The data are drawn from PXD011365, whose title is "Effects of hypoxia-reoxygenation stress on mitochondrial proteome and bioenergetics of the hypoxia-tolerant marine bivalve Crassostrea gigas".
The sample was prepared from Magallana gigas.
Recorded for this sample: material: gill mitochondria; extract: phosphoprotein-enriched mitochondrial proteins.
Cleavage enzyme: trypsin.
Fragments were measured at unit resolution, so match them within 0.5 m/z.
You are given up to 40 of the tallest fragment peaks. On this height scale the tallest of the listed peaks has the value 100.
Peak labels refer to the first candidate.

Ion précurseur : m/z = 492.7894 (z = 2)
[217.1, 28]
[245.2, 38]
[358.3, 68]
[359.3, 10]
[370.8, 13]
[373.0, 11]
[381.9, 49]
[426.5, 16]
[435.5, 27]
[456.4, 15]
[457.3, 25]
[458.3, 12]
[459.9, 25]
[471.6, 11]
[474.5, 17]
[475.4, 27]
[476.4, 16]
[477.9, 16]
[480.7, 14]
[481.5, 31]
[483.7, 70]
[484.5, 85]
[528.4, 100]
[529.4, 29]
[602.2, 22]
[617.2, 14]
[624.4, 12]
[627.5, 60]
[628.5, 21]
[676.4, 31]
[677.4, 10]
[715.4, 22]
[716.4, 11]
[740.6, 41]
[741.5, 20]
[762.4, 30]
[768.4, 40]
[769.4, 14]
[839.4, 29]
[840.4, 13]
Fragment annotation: {"y5": 528.4, "precursor-H2O^2": 483.7, "b3": 358.3, "y6": 627.5, "y7": 740.6, "b2": 245.2, "y5 M+1": 529.4, "a2": 217.1, "y8^2": 435.5, "b4": 457.3, "y6 M+1": 628.5, "y7 M+1": 741.5, "y7^2": 370.8, "b3 M+1": 359.3}
Candidate: DEIVPVGKK
Reliability: firm, 99%
Molecular formula: C44H77N11O14
Calculated monoisotopic mass: 983.5651 Da
Precursor error: -0.9 ppm
Matched intensity: 48%
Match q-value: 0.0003